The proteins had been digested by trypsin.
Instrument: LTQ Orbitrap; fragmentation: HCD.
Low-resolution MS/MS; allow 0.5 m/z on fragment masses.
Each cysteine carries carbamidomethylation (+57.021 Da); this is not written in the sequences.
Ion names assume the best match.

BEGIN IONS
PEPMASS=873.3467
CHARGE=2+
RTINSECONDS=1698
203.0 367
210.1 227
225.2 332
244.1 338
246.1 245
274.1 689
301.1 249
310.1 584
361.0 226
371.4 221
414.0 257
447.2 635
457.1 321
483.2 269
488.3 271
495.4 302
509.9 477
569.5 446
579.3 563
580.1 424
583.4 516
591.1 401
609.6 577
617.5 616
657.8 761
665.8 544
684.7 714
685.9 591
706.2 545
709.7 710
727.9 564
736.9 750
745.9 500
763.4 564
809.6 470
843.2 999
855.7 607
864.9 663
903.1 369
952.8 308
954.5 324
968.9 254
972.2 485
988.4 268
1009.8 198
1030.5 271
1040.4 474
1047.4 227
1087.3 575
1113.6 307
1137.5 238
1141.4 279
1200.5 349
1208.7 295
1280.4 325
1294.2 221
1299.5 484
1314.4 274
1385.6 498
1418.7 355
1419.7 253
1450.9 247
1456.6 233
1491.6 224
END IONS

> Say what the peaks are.
* 843.2 = y7
* 657.8 = y11^2
* 736.9 = y13^2
* 274.1 = b3
* 447.2 = y3
* 310.1 = y2
* 1087.3 = y9
* 706.2 = y6
* 1385.6 = y12
* 972.2 = y8
* 1299.5 = b13
* 1040.4 = b10
* 903.1 = b9
* 203.0 = b2
* 1200.5 = y10
* 1141.4 = b11
* 1314.4 = y11
* 414.0 = b5-18
* 246.1 = a3
* 361.0 = b4

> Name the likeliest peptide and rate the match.
SDASANLDEHTASHMC
Estimated confidence: firm

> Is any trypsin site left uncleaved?
No missed sites.

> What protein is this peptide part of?
Apolipoprotein Bb, tandem duplicate 1 isoform X1 (apobb.1, A0A8M2B7H0), residues 1571 to 1586.